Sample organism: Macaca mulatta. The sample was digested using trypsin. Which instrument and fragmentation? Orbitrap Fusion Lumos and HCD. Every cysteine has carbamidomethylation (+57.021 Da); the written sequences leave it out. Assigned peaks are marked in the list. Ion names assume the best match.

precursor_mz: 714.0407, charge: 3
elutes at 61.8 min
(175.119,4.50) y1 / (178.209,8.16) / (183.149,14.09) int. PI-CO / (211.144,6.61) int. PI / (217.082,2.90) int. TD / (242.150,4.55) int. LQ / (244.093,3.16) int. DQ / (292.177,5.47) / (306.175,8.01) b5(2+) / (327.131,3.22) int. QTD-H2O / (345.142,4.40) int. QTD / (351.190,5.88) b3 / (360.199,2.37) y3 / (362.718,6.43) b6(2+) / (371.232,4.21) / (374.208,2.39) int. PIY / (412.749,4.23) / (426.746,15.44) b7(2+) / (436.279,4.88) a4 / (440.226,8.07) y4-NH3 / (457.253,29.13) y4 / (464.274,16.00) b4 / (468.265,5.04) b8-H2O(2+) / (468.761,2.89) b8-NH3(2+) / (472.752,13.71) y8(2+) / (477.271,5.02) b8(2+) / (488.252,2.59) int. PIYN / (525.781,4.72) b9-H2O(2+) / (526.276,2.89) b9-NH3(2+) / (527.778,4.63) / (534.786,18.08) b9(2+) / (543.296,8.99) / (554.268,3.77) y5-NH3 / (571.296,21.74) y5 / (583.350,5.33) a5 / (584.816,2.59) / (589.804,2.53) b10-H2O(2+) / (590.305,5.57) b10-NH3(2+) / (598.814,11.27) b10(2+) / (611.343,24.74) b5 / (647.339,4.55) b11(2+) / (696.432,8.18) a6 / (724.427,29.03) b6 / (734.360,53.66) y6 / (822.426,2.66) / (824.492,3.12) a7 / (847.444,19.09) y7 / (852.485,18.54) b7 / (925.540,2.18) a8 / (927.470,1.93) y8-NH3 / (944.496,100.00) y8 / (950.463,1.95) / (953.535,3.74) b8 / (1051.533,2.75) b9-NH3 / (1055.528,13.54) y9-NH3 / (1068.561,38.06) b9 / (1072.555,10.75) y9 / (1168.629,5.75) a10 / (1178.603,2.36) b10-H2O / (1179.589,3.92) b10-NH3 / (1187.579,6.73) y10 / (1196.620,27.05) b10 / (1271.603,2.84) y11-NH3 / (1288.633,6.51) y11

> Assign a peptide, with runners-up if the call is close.
RGHLFLQTDQPIYNPGQR
ID confidence: 99%

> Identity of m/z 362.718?
m/z 362.718 is identified as b6(2+), representing the first 6 residues (RGHLFL), charge 2+.

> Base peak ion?
The ion y8 gives the peak at m/z 944.496; it corresponds to the last 8 residues (PIYNPGQR), charge 1+.

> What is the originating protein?
Complement C4-B preproprotein (C4B, H9YW54), residues 138 to 155; number of other genes with the same peptide: 3.

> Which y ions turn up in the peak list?
y1, y3, y4, y5, y6, y7, y8, y9, y10 and y11.